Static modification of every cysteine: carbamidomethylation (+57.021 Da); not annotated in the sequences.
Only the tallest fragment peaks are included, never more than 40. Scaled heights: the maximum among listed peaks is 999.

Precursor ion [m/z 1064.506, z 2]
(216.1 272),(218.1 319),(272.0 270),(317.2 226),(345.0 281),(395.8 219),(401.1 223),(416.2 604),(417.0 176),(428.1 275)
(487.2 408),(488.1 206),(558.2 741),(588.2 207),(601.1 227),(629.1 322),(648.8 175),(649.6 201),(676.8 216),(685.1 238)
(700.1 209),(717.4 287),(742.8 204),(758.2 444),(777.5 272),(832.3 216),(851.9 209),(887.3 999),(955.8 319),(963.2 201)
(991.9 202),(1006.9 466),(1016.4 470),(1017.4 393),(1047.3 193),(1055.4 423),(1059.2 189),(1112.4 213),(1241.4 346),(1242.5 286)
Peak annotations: 216.1 = b2, 218.1 = y2, 317.2 = y3, 345.0 = b3, 416.2 = y4 or b4, 487.2 = b5, 558.2 = b6, 588.2 = y6, 601.1 = a7, 629.1 = b7, 648.8 = b13^2, 676.8 = y13-18^2, 717.4 = y7, 758.2 = b8, 832.3 = y8, 887.3 = b9, 955.8 = b19^2, 1016.4 = y10, 1055.4 = precursor-18^2, 1112.4 = b11, 1241.4 = y12, 1242.5 = y12 isotope
What it could be:
* SKEAAAAEEPQPSDEGDVVAK - 99%
Modified residues: none | Formula: C88H142N24O37 | Monoisotopic mass: 2126.9968 Da | Explained intensity: 65% | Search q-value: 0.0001 | Observed mass: 2126.997 Da | Stretches of unproven order: S1-K2, P10-Q11, P12-S13, G16-V18, A20-K21

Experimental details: Species listed for the study: Drosophila melanogaster and Homo sapiens. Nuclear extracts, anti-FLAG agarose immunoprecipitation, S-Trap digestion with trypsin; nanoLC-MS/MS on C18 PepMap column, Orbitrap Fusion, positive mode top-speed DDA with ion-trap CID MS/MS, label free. Sample details: strain: S2. Digestion of the proteins employed trypsin. Analysis was carried out on Orbitrap Fusion. Low-resolution MS/MS; allow 0.5 m/z on fragment masses.